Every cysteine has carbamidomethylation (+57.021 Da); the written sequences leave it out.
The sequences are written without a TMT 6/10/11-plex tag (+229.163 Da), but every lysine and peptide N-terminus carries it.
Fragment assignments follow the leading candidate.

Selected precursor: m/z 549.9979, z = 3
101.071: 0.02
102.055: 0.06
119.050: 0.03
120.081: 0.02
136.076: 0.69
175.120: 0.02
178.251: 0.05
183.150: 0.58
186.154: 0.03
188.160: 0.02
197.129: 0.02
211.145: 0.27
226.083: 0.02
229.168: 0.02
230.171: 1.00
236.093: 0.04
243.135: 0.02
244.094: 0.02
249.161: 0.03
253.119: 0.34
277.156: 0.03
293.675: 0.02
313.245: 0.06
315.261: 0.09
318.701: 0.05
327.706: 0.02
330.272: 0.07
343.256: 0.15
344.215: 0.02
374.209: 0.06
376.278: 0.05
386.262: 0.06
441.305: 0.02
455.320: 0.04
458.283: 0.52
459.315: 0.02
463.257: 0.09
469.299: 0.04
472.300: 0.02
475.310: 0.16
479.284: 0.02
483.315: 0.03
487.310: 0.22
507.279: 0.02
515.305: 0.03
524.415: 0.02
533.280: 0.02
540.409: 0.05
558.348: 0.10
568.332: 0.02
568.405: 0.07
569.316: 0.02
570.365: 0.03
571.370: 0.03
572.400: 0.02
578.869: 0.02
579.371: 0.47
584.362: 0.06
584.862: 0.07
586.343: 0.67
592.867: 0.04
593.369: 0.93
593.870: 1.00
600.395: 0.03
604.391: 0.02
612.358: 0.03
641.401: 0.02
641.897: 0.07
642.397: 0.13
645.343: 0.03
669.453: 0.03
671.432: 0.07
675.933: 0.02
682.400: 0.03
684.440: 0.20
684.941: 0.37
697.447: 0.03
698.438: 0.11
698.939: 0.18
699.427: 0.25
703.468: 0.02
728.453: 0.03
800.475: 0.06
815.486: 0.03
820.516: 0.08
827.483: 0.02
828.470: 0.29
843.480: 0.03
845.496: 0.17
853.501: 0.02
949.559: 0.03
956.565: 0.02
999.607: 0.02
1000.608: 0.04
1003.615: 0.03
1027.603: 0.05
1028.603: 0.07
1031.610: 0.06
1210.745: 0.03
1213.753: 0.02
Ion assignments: y2 +YA (253.119), y4 +PI (463.257), y5 +K (820.516), y6 +E (949.559), b1 +I (343.256), b2 +D (458.283), b3 +Q (586.343), b4 +L (699.427), b5 +E (828.470), b6++ +K (593.369), b7++ +P (641.897), b8++ +I (698.438), b3-H2O (568.332), b3-NH3 (569.316), b4-NH3 (682.400), b6-H2O++ (584.362), a1 (315.261), a3 (558.348), a4 (671.432), a5 (800.475), int. PIY (374.209), int. KPI (568.405), int. LEK (600.395), int. LEKP (697.447), int. QLEK (728.453), immonium Q (101.071), immonium E (102.055), immonium Y (136.076), whole tag (230.171), b6-H2O++ isotope (584.862), b6++ isotope (593.870), b8++ isotope (698.939)
Peptide call: IDQLEKPIYA (99%)
Modifications: only the fixed ones
Formula: C71[13C]8H128N14[15N]2O21
Calculated monoisotopic mass: 1646.9649 Da
Error: +4.2 ppm
Share of listed intensity explained: 62%
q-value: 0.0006
Protein: Putative cell wall binding repeat 2-containing protein (Dhaf_4483, B8FWI6)
Precursor neutral mass: 1646.972 Da
Specificity: one end was not made by the enzyme
Residues the ladder does not order: Y9-A10

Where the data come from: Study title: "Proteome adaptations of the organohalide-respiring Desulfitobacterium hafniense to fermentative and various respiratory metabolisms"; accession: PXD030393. The analysed material came from Desulfitobacterium hafniense DCB-2. For digestion, trypsin was used. Mass spectrometer: Orbitrap Fusion Lumos. Fragmentation method: HCD.